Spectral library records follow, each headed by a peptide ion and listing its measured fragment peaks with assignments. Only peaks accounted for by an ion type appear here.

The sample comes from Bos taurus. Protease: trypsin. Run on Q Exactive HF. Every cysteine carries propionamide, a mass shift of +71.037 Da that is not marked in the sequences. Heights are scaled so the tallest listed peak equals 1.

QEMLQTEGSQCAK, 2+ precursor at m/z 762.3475
<peaks>
- (230.114,0.355) <a2>
- (242.152,0.266) <int LQ>
- (258.109,0.553) <b2>
- (372.124,0.478) <b3-NH3>
- (389.152,0.279) <b3>
- (392.201,0.236) <y3>
- (664.307,0.630) <y6>
- (753.335,0.742) <precursor-H2O²⁺>
- (894.402,1.000) <y8>
- (1005.424,0.239) <y9-NH3>
- (1022.461,0.265) <y9>
- (1266.598,0.281) <y11>
</peaks>
Estimated probability: 99%

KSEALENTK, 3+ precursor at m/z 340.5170
<peaks>
- (74.060,0.187) <y1²⁺>
- (84.045,0.171) <immonium E-H2O>
- (84.081,0.538) <immonium K-NH3>
- (86.097,1.000) <immonium L/I>
- (101.108,0.032) <a1>
- (102.055,0.192) <immonium E>
- (129.102,0.230) <y1-H2O>
- (130.086,0.068) <y1-NH3>
- (147.113,0.167) <y1>
- (173.092,0.023) <b3²⁺>
- (216.134,0.048) <b2>
- (230.150,0.044) <y2-H2O>
- (248.161,0.109) <y2>
- (288.119,0.040) <int SEA>
- (327.166,0.033) <b3-H2O>
- (344.193,0.024) <y3-H2O>
- (345.177,0.088) <b3>
- (362.203,0.110) <y3>
- (388.218,0.055) <a4>
- (398.202,0.070) <b4-H2O>
- (416.213,0.264) <b4>
- (473.235,0.195) <y4-H2O>
- (491.244,0.182) <y4>
- (529.297,0.043) <b5>
- (604.332,0.026) <y5>
</peaks>
Estimated probability: 99%

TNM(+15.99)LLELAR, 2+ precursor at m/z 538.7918
<peaks>
- (84.045,0.128) <immonium E-H2O>
- (86.097,1.000) <immonium L/I>
- (112.088,0.101) <immonium R-NH3>
- (175.120,0.198) <y1>
- (216.097,0.262) <b2>
- (346.106,0.098) <b3-NH3>
- (359.240,0.244) <y3>
- (363.132,0.198) <b3>
- (488.281,0.257) <y4>
- (601.365,0.604) <y5>
- (714.447,0.398) <y6>
- (797.484,0.135) <y7-CH4SO>
- (861.489,0.168) <y7>
</peaks>
Estimated probability: 99%

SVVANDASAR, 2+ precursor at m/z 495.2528
<peaks>
- (72.081,0.677) <immonium V>
- (87.056,0.094) <immonium N>
- (159.113,1.000) <a2>
- (175.119,0.204) <y1>
- (187.107,0.694) <b2>
- (246.156,0.074) <y2>
- (286.174,0.155) <b3>
- (404.224,0.198) <y4>
- (519.252,0.109) <y5>
- (633.293,0.303) <y6>
- (704.332,0.570) <y7>
- (803.400,0.352) <y8>
</peaks>
Estimated probability: 95%

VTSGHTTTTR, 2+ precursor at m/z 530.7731
<peaks>
- (74.060,0.044) <immonium T>
- (110.072,0.177) <immonium H>
- (158.093,0.030) <y1-NH3>
- (167.092,0.035) <int GH-CO>
- (173.129,0.568) <a2>
- (175.119,0.199) <y1>
- (183.113,0.159) <b2-H2O>
- (195.088,0.067) <int GH>
- (201.124,0.393) <b2>
- (239.115,0.027) <int HT>
- (264.107,0.035) <int SGH-H2O>
- (270.145,0.084) <b3-H2O>
- (276.168,0.045) <y2>
- (282.120,0.089) <int SGH>
- (327.165,0.029) <b4-H2O>
- (349.683,0.288) <y6-H2O²⁺>
- (358.688,0.464) <y6²⁺>
- (377.213,0.093) <y3>
- (378.195,0.184) <y7-H2O²⁺>
- (383.167,0.079) <int TSGH>
- (387.198,0.274) <y7²⁺>
- (421.710,0.396) <y8-H2O²⁺>
- (430.715,0.780) <y8²⁺>
- (454.240,0.123) <a5>
- (472.234,0.330) <y9-H2O²⁺>
- (478.263,0.291) <y4>
- (481.239,1.000) <y9²⁺>
- (482.235,0.085) <b5>
- (521.768,0.491) <precursor-H2O²⁺>
- (561.298,0.041) <y5-H2O>
- (579.309,0.709) <y5>
- (716.367,0.174) <y6>
- (773.391,0.258) <y7>
- (842.404,0.056) <y8-H2O>
- (860.423,0.616) <y8>
- (961.464,0.114) <y9>
</peaks>
Estimated probability: 99%